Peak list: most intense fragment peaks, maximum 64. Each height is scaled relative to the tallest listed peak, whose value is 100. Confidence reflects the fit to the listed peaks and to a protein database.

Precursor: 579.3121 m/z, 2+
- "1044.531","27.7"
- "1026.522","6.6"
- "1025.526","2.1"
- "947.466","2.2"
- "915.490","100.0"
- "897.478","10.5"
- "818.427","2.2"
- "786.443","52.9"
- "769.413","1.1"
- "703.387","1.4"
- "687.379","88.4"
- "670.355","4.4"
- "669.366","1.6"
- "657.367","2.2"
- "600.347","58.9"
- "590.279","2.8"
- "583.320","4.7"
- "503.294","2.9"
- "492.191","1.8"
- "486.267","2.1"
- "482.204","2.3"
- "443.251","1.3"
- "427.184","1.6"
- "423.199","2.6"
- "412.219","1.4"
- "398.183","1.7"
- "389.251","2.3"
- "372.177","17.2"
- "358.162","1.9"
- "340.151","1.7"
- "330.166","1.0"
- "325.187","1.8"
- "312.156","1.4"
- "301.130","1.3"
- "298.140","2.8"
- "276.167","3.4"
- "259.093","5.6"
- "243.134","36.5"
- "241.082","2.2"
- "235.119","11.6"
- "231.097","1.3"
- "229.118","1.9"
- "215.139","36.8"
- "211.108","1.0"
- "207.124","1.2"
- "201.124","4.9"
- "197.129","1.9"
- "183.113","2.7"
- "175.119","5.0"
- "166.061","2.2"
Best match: LEEVSPNLTR
Est. probability: 99%
Elemental formula: C49H84N14O18; Explained intensity: 91%; Backbone bonds with an ion: 9 of 9; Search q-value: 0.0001; From protein: Molybdopterin oxidoreductase domain-containing protein (g.22928, A0A1B6G8P4); Position in protein: 262-271; Neutral mass: 1156.610 Da
Identified fragments: 915.49 y8, 687.38 y6, 600.35 y5, 786.44 y7, 215.14 a2, 243.13 b2, 1044.53 y9, 372.18 b3, 897.48 y8-H2O, 1026.52 y9-H2O, 259.09 int EE, 175.12 y1, 201.12 int EV-CO, 583.32 y5-NH3, 670.36 y6-NH3, 276.17 y2, 503.29 y4, 389.25 y3, 241.08 int EE-H2O, 486.27 y4-NH3, 229.12 int EV, 358.16 int EEV, 325.19 int PNL, 340.15 int EEV-H2O, 669.37 y6-H2O, 412.22 int SPNL, 231.10 int EE-CO, 769.41 y7-NH3, 211.11 int EV-H2O

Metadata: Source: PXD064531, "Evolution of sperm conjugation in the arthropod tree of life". Peptides were produced with trypsin as the protease. The experiment used Orbitrap Fusion Lumos as its mass spectrometer.